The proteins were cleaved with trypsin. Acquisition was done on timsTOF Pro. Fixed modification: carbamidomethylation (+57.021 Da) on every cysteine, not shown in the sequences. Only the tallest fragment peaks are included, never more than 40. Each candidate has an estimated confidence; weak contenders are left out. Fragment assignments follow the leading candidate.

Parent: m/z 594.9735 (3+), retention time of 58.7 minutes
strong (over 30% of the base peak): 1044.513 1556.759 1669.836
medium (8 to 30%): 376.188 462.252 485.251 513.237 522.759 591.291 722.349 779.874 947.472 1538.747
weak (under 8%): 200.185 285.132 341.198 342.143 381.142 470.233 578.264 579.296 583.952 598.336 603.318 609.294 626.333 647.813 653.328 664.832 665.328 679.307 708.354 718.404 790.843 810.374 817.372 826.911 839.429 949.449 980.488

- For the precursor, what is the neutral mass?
  1781.899 Da [(m/z − 1.00728) × 3].

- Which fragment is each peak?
  y(4) 462.252 | y(8) 947.472 | y(9) +P 1044.513 | y(9)^2 522.759 | y(10)^2 +H 591.291 | y(11)^2 +F 664.832 | y(12)^2 +D 722.349 | y(13) +L 1556.759 | y(14) +L 1669.836 | y(13)-H2O 1538.747 | y(14)-NH3^2 826.911 | internal FH 285.132 | internal LDF 376.188 | y(11)^2 M+1 665.328

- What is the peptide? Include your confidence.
  LLLDFHPELQDLDSK
Conf.: confident

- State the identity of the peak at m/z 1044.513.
  Ion: y(9). m/z: 1044.513. Corresponds to the last 9 residues (PELQDLDSK), charge 1+.

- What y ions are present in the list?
  y4, y8, y9, y10, y11, y12, y13 and y14.

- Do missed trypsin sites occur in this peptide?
  Missed sites: 0.